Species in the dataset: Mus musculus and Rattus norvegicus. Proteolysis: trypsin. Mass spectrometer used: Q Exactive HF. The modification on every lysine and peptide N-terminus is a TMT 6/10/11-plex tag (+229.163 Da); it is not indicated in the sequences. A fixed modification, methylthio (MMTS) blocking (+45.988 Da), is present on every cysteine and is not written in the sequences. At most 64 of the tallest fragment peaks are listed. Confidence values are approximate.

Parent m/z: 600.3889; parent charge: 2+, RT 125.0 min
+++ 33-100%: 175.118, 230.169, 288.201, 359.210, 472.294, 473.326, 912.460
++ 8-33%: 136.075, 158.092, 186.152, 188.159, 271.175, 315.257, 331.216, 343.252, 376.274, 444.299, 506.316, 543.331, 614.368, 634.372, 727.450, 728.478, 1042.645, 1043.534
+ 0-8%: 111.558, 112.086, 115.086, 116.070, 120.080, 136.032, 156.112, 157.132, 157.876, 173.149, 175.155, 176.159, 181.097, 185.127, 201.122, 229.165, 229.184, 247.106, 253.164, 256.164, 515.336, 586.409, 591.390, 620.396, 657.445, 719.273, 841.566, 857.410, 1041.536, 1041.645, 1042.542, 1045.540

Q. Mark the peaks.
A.
376.274	y1 +K
473.326	y2 +P
586.409	y3 +L
657.445	y4 +A
728.478	y5 +A
841.566	y6 +L
359.210	b1 +E
472.294	b2 +L
543.331	b3 +A
614.368	b4 +A
727.450	b5 +L
331.216	a1
444.299	a2
515.336	a3
256.164	int LAA
230.169	tag ion

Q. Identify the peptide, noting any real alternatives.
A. ELAALPK
Confidence: very strong

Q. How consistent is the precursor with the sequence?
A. Referenced to the computed m/z of 600.3918, the error is -4.9 ppm.

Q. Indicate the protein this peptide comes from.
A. Leucine-rich repeat-containing protein 59 (Lrrc59, Q922Q8, Mus musculus), residues 34 to 40; it is shared, with other genes numbering 1.

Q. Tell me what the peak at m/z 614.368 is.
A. Ion: b4. m/z: 614.368. Corresponds to the first 4 residues (ELAA), charge 1+.